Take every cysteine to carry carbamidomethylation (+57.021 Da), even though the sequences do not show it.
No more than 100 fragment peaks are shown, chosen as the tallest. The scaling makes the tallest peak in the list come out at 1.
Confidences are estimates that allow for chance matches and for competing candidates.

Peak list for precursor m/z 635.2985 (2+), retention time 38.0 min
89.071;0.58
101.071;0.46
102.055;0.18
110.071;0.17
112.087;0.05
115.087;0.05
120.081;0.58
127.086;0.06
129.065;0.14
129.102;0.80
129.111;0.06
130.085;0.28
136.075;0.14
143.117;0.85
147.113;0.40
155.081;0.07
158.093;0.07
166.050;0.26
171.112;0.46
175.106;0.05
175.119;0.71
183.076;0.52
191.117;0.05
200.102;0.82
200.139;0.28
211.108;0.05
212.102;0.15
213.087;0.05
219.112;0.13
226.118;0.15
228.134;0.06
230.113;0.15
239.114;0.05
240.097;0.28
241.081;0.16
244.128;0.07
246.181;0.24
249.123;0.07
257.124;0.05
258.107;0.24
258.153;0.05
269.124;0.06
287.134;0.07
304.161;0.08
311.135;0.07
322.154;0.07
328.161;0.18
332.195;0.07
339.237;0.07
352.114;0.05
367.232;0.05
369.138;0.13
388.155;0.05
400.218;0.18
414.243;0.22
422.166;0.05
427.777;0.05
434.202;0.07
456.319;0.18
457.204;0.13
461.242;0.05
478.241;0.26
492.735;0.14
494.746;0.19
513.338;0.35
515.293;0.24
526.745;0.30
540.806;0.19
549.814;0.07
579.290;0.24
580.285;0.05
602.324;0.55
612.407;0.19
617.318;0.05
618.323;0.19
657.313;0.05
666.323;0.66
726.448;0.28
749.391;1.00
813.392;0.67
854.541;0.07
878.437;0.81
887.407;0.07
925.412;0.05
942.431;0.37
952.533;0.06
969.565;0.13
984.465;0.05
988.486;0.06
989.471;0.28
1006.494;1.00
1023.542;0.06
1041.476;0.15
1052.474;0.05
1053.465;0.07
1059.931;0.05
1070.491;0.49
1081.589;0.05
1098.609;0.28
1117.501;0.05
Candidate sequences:
#1 AQQEFSTGVM[Oxidation]R, probability 0.99
PTMs: oxidation on M10; Elemental formula: C52H84N16O19S; Theoretical neutral mass: 1268.5819 Da; Mass error: +0.4 ppm; Explained intensity: 50%; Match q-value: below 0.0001; Precursor neutral mass: 1268.582 Da
Interpreted peaks:
y1	175.119
y2	322.154
y4	478.241
y5	579.290
y6	666.323
y7	813.392
y8	942.431
y9	1070.491
b2	200.102
b3	328.161
b4	457.204
y1-17	158.093
y4-64	414.243
y5-64	515.293
y6-64	602.324
y7-64	749.391
y8-64	878.437
y8-17	925.412
y9-64	1006.494
y9-18	1052.474
y9-17	1053.465
y9-18(2+)	526.745
b2-17	183.076
b3-17	311.135
imm Q	101.071
imm E	102.055
imm R-17	112.087
imm F	120.081

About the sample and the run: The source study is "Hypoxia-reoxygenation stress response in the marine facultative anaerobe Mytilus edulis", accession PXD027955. The sample comes from Mytilus edulis. Experimental condition: material: digestive gland mitochondria; extract: phosphoprotein enrichment; treatment: normoxic control. Proteins were proteolysed with trypsin. Analysis was carried out on Q Exactive.